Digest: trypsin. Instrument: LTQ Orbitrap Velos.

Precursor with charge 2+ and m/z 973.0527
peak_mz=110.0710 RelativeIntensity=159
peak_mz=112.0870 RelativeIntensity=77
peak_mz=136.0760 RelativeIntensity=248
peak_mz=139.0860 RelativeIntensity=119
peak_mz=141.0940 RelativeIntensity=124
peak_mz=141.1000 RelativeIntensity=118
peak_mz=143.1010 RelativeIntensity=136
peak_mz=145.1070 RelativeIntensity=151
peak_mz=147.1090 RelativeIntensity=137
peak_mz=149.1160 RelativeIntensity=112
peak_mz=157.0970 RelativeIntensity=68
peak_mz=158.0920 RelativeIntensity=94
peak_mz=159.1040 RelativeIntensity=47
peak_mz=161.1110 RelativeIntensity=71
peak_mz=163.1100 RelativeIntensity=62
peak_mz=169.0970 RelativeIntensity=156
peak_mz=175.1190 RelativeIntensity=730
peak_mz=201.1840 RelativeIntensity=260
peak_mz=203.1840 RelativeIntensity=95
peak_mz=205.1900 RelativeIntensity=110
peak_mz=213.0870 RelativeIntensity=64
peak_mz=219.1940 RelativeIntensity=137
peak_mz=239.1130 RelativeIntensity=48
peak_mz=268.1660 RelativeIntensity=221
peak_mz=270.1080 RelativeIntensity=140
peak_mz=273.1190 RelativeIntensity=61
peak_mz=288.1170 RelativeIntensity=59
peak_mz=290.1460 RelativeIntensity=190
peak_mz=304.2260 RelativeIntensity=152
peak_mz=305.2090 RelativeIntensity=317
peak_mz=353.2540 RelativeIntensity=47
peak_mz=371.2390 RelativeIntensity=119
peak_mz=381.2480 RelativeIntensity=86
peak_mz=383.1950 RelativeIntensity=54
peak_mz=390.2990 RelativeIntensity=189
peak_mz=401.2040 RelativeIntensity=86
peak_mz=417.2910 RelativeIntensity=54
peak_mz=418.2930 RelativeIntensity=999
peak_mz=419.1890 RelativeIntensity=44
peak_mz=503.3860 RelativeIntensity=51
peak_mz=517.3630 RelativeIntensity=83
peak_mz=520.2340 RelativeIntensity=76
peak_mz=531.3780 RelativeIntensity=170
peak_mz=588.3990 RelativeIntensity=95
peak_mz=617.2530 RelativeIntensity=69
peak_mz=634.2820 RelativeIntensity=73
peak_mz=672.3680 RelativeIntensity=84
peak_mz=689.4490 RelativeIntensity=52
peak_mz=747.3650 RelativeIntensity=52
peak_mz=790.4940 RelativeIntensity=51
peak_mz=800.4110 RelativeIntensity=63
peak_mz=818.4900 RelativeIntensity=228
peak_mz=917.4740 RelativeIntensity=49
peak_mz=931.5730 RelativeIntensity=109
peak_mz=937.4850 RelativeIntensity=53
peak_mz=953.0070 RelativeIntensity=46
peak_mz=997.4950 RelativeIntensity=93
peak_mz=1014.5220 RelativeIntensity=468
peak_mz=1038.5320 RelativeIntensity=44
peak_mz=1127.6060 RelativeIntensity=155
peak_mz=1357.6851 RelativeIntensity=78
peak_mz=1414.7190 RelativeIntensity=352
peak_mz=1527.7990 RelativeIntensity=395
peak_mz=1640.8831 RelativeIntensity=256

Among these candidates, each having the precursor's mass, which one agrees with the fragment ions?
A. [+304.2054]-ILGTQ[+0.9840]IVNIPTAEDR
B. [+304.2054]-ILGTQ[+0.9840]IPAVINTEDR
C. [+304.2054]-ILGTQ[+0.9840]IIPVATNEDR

B fits best.

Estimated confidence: 99%
Explained peaks: 112.0870 = imm. R-NH3; 158.0920 = y1-NH3; 169.0970 = PA internal; 175.1190 = y1; 268.1660 = PAV internal; 270.1080 = GTQ[+0.9840]-H2O internal; 273.1190 = y2-NH3; 288.1170 = GTQ[+0.9840] internal; 290.1460 = y2; 381.2480 = IPAV internal; 390.2990 = a1; 401.2040 = LGTQ[+0.9840] internal; 418.2930 = b1; 419.1890 = y3; 503.3860 = a2; 520.2340 = y4; 531.3780 = b2; 588.3990 = b3; 617.2530 = y5-NH3; 634.2820 = y5; 689.4490 = b4; 747.3650 = y6; 790.4940 = a5; 818.4900 = b5; 917.4740 = y8; 931.5730 = b6; 997.4950 = y9-NH3; 1014.5220 = y9; 1127.6060 = y10; 1357.6851 = y12; 1414.7190 = y13; 1527.7990 = y14